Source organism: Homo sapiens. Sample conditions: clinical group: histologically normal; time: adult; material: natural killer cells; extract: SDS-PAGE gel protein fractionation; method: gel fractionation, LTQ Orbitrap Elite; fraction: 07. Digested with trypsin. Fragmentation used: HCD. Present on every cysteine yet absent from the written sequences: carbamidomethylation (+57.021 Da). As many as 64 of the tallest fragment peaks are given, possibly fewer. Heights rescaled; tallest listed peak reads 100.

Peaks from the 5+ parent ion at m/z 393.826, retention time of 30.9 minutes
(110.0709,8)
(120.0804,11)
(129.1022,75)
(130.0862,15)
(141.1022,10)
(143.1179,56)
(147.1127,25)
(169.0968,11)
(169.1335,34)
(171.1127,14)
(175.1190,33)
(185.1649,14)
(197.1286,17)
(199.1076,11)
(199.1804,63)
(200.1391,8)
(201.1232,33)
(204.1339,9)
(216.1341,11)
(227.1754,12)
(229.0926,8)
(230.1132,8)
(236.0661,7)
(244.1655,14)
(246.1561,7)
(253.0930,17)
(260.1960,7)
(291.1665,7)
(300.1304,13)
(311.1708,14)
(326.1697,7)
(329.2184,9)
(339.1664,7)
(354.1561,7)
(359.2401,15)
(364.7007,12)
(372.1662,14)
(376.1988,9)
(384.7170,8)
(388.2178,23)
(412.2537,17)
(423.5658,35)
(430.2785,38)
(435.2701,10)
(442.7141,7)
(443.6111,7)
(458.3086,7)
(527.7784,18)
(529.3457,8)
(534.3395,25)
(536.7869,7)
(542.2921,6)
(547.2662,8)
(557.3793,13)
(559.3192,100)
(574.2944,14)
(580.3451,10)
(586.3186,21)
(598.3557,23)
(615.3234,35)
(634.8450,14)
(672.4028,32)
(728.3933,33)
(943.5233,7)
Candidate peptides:
1. KSLTPAVPVESKPDKPSGK, 0.99
Share of listed intensity explained: 33%; Bond coverage: 12 of 18; Species: Homo sapiens
Ion assignments:
129.1022	y1-H2O
130.0862	y1-NH3
147.1127	y1
199.1076	b2-NH3
204.1339	y2
216.1341	b2
291.1665	y3
326.1697	int(PVE)
329.2184	b3
364.7007	y7 2+
388.2178	y4
412.2537	b4-H2O
423.5658	y12 3+
527.7784	y10-H2O 2+
536.7869	y10 2+
580.3451	b6-H2O
586.3186	y11 2+
598.3557	b6
634.8450	y12 2+
728.3933	y7
943.5233	y9